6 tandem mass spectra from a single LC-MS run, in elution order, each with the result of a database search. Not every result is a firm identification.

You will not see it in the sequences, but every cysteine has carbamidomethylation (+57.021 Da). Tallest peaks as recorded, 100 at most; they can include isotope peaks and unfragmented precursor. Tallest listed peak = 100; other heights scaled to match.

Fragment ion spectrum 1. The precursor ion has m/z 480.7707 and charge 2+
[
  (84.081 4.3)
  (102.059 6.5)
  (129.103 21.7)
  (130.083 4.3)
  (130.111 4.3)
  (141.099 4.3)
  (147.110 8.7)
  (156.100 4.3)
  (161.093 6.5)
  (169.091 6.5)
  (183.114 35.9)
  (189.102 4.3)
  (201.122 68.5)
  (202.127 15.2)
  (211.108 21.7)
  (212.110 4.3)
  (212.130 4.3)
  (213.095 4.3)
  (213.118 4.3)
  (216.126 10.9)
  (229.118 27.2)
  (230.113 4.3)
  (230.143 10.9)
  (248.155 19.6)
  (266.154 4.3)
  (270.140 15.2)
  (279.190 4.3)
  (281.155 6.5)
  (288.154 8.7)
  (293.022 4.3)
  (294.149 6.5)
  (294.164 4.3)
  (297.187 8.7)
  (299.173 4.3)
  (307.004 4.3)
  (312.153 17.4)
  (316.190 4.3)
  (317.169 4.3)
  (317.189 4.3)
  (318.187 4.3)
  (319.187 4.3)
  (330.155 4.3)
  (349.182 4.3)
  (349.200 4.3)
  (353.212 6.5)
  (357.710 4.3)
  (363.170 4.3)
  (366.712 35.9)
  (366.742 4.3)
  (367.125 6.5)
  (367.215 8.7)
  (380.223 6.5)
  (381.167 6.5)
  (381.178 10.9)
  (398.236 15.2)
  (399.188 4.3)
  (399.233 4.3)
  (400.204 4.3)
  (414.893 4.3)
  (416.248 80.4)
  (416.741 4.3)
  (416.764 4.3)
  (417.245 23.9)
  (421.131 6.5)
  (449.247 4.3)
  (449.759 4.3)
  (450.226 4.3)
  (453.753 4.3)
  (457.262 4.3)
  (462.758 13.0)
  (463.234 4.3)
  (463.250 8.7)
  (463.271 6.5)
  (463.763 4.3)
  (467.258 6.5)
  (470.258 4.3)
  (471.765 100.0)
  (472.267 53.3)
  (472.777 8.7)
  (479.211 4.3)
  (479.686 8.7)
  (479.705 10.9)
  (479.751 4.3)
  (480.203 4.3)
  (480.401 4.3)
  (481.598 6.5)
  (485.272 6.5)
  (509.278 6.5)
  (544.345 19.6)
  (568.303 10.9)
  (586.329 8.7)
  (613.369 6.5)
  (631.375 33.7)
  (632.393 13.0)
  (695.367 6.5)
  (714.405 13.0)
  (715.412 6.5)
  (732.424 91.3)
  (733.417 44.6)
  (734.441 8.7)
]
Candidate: EVTSKPATK
Confidence: secure, 99%
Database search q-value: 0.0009 | Protein match: Urease subunit beta (ureB, B7U8J3) | Protein's organism: Helicobacter pylori | Precursor neutral mass: 959.527 Da | Order not shown by the fragments: E1-V2
Fragment matches:
imm K-17	84.081
a1	102.059
y1-18	129.103
y1-17	130.083
y1	147.110
a2	201.122
a2 M+1	202.127
b2-18	211.108
b2-18 M+1	212.110
b2	229.118
y2-18	230.143
y2	248.155
int PAT	270.140
int VTS	288.154
int KPA	297.187
b3-18	312.153
y6^2+	316.190
y3	319.187
b3	330.155
y7-18^2+	357.710
y7^2+	366.712
y7^2+ M+1	367.215
y4-18	398.236
b4-18	399.188
y4-17	399.233
y4	416.248
y4 M+1	417.245
p-18^2+	471.765
p-18^2+ M+1	472.267
p-18^2+ M+2	472.777
y5	544.345
y6-18	613.369
y6	631.375
b7-18	695.367
y7-18	714.405
y7-18 M+1	715.412
y7	732.424
y7 M+1	733.417

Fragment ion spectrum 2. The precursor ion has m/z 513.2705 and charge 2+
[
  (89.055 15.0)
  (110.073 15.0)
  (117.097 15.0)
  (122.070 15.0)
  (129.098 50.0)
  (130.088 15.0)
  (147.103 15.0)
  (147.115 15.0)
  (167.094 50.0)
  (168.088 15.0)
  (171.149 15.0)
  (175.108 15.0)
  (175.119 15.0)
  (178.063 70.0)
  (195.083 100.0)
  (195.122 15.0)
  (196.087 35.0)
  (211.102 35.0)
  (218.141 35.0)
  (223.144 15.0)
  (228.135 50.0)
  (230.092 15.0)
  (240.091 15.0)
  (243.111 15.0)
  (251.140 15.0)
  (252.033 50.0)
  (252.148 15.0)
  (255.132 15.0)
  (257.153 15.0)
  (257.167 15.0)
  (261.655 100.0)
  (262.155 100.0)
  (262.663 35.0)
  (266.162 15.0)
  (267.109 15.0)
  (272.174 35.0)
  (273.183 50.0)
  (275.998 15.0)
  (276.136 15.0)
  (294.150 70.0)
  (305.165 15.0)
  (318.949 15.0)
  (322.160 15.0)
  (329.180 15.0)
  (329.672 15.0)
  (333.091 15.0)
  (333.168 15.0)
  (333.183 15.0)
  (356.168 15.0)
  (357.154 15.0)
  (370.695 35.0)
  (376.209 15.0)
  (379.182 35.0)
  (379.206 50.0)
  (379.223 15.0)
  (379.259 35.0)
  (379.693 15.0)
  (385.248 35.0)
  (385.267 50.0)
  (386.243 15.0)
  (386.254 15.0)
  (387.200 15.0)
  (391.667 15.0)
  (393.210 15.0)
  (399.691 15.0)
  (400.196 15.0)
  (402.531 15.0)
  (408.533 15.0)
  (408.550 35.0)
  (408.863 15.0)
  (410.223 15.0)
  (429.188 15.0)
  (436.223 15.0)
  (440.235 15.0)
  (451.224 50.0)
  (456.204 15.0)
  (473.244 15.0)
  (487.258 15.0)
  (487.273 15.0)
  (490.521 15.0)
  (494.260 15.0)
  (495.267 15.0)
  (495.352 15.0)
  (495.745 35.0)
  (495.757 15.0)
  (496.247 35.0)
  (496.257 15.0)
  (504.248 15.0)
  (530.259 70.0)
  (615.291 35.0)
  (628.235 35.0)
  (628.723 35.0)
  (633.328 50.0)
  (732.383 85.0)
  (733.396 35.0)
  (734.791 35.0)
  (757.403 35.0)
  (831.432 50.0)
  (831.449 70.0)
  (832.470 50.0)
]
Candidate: GHVVEQASAK
Confidence: secure, 99%
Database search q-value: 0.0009 | Precursor neutral mass: 1024.526 Da | Order not shown by the fragments: G1-H2, E5-Q6, A7-S8
Fragment matches:
imm H	110.073
y1-18	129.098
y1-17	130.088
y1	147.115
a2	167.094
b2	195.083
b2 M+1	196.087
y2	218.141
a3	266.162
b3-18	276.136
b3	294.150
y4	376.209
b4	393.210
b9^2+	440.235
y5-17	487.258
b5-18	504.248
y6-18	615.291
y6	633.328
y7	732.383
y7 M+1	733.396
y8	831.449

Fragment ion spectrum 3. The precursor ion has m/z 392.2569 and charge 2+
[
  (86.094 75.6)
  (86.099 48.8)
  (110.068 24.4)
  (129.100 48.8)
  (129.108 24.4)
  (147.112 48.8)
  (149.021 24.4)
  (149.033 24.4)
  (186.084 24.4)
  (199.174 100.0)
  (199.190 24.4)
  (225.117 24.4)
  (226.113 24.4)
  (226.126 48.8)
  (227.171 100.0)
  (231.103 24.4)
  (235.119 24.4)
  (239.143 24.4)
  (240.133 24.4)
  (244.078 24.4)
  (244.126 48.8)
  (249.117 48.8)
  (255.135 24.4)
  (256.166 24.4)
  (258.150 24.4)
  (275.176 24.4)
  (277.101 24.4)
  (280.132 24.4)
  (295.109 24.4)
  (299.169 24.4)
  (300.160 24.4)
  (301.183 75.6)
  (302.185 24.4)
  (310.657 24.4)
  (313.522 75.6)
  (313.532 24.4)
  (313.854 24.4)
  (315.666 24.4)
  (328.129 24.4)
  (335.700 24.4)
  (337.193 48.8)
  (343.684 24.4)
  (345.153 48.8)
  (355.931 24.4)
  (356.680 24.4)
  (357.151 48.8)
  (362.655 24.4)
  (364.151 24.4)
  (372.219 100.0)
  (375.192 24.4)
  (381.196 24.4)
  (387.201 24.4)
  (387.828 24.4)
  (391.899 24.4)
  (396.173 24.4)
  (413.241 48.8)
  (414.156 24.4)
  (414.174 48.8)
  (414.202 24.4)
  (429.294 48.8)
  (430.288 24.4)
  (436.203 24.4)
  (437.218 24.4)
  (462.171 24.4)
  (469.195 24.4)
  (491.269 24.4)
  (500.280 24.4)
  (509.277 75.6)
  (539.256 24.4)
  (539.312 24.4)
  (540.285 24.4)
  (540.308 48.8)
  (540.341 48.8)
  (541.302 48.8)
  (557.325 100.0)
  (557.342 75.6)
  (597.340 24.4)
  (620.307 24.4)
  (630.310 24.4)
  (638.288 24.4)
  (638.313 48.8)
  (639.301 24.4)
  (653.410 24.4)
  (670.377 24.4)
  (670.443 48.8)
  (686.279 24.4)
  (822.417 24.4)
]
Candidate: ILKNAPK
Confidence: favoured, 65%
Alternatives: LIKNAPK, outside chance, 10%
The sequence fits with Ile and with Leu.
Precursor neutral mass: 782.499 Da
Fragment matches for the leading candidate:
imm L/I	86.099
y1-18	129.100
y1	147.112
a2	199.174
b2	227.171
y5-17	540.308
b5	540.341
y5	557.342
y6-17	653.410
y6	670.443

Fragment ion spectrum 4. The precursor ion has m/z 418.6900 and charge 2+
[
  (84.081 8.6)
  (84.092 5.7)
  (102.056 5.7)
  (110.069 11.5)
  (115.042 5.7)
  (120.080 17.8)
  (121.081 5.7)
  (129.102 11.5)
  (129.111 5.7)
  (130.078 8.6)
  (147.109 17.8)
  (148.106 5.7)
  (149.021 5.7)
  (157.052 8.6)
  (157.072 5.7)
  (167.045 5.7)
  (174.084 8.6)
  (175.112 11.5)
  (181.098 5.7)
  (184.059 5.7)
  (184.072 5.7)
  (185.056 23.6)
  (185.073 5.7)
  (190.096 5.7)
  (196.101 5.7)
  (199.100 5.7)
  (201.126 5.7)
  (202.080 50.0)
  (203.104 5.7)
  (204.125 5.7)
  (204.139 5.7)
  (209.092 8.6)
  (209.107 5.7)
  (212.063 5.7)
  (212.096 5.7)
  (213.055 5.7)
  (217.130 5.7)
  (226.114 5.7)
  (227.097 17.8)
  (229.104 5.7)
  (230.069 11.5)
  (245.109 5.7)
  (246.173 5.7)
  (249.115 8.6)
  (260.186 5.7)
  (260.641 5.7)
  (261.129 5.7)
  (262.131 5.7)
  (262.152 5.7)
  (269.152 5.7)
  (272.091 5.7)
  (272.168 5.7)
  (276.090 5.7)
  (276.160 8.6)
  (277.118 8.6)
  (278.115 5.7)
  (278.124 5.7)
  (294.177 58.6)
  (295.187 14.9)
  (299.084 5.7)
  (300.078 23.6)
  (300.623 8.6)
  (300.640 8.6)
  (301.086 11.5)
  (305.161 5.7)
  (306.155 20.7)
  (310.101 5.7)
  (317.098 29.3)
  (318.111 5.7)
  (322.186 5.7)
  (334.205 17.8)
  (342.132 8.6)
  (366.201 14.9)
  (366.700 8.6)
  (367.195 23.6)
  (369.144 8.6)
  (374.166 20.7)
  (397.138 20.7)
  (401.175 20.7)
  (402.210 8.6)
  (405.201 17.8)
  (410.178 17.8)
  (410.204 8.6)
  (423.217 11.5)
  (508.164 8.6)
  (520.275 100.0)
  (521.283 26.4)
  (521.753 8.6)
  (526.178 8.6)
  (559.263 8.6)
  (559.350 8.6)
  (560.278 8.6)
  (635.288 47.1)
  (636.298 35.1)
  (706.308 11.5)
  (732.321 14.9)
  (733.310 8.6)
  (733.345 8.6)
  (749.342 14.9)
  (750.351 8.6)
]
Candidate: SNDPEFK
Confidence: secure, 99%
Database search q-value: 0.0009 | Precursor neutral mass: 835.365 Da | Order not shown by the fragments: none
Fragment matches:
imm K-17	84.081
imm E	102.056
imm F	120.080
y1-18	129.102
y1	147.109
a2	174.084
b2-18	184.072
b2-17	185.056
b2	202.080
int PE-18	209.092
int PE	227.097
y4^2+	260.641
int EF	277.118
y2	294.177
b3-18	299.084
b3-17	300.078
b3	317.098
int PEF	374.166
b4-17	397.138
y3-18	405.201
p-17^2+	410.178
y3	423.217
y4	520.275
y4 M+1	521.283
b5-17	526.178
y5	635.288
y5 M+1	636.298
y6-17	732.321
y6	749.342
y6 M+1	750.351

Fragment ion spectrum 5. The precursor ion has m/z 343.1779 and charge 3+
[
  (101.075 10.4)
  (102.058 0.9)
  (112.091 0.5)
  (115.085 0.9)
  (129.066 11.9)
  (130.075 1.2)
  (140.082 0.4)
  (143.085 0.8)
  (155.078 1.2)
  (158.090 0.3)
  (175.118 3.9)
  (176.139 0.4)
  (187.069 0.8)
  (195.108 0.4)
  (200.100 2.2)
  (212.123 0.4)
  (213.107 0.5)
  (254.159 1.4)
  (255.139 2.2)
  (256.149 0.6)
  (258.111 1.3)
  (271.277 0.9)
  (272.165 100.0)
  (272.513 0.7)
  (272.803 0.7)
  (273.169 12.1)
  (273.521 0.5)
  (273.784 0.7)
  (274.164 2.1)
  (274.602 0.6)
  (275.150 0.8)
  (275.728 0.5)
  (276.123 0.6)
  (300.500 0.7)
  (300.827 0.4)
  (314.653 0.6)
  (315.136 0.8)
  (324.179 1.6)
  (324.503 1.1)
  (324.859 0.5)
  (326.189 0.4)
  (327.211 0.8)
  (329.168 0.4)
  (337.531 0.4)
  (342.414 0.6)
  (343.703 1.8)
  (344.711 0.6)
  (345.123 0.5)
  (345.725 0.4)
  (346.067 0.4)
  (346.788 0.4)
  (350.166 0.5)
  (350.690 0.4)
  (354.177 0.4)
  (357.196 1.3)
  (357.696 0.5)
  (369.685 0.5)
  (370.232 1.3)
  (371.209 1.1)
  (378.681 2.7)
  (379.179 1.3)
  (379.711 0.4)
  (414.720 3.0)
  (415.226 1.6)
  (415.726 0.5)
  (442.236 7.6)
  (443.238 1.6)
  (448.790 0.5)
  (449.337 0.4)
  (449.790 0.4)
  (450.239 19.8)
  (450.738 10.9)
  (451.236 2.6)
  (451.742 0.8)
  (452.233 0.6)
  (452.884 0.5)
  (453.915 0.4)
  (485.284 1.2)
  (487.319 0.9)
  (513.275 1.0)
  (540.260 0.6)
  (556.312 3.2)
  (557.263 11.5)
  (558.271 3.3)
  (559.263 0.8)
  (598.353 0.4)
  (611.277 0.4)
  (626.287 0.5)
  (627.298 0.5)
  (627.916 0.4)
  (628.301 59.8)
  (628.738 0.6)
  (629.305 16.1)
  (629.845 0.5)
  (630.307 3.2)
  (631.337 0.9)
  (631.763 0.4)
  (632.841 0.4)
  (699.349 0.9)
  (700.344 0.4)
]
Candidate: GAADAVRDPR
Confidence: probable, 85%
Precursor neutral mass: 1026.512 Da | Order not shown by the fragments: G1-A2, A5-D8
Fragment matches:
a2	101.075
b2	129.066
y1-17	158.090
y1	175.118
int AD	187.069
b3	200.100
y2-18	254.159
y2-17	255.139
int AAD	258.111
y2	272.165
y2 M+1	273.169
b4	315.136
int AVR	327.211
y6^2+	357.196
y6^2+ M+1	357.696
b8-18^2+	369.685
b8^2+	378.681
b8^2+ M+1	379.179
y7^2+	414.720
y7^2+ M+1	415.226
y7^2+ M+2	415.726
int DAVR	442.236
int DAVR M+1	443.238
y8^2+	450.239
y8^2+ M+1	450.738
y8^2+ M+2	451.236
y8^2+ M+3	451.742

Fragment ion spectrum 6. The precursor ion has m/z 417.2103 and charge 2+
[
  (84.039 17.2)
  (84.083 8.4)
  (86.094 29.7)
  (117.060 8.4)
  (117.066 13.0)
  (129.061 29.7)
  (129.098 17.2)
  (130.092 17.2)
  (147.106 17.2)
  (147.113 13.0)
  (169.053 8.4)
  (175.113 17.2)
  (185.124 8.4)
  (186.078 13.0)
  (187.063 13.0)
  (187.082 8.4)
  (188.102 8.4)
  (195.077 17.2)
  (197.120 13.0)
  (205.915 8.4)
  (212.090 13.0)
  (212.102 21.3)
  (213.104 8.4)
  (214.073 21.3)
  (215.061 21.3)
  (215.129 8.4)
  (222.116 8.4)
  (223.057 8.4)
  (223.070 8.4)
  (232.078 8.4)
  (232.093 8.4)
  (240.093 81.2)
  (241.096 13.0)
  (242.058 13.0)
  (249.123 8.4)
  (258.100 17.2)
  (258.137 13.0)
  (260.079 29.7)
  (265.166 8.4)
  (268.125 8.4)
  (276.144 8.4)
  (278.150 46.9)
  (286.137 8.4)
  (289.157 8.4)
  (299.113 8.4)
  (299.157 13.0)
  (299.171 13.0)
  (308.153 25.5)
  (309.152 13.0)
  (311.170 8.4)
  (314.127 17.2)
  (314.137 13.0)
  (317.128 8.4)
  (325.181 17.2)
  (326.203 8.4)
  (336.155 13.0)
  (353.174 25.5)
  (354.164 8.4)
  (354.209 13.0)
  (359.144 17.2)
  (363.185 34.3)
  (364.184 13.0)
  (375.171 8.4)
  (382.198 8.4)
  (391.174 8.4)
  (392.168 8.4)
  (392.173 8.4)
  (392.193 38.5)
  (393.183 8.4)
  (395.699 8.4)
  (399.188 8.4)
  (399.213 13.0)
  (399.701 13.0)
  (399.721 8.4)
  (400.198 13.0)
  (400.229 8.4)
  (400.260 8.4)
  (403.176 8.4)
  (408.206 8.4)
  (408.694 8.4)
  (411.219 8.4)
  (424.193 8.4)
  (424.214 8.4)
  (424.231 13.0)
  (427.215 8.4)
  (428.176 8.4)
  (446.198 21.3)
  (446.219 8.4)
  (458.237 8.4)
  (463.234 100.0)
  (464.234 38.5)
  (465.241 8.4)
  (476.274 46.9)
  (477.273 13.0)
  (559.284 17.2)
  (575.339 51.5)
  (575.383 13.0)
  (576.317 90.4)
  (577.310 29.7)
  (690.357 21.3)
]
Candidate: EQIANMK
Confidence: probable, 85%
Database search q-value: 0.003 | Precursor neutral mass: 832.406 Da | Order not shown by the fragments: E1-Q2
Fragment matches:
imm K-17	84.083
imm L/I	86.094
y1	147.113
b2-18	240.093
b2-18 M+1	241.096
b2	258.100
y2	278.150
int IAN	299.171
int ANM	317.128
b3-18	353.174
b3-17	354.164
y3-17	375.171
y3	392.193
p-18^2+	408.206
p-17^2+	408.694
b4-18	424.214
y4-17	446.198
y4	463.234
y4 M+1	464.234
y4 M+2	465.241
y5-17	559.284
y5	576.317

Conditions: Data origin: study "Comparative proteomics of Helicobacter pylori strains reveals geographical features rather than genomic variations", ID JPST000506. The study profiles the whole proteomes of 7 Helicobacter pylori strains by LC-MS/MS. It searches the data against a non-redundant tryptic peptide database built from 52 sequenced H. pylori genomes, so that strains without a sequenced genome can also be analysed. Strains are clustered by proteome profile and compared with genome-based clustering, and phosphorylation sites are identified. Sample details: organism: Helicobacter pylori. Enzyme: trypsin.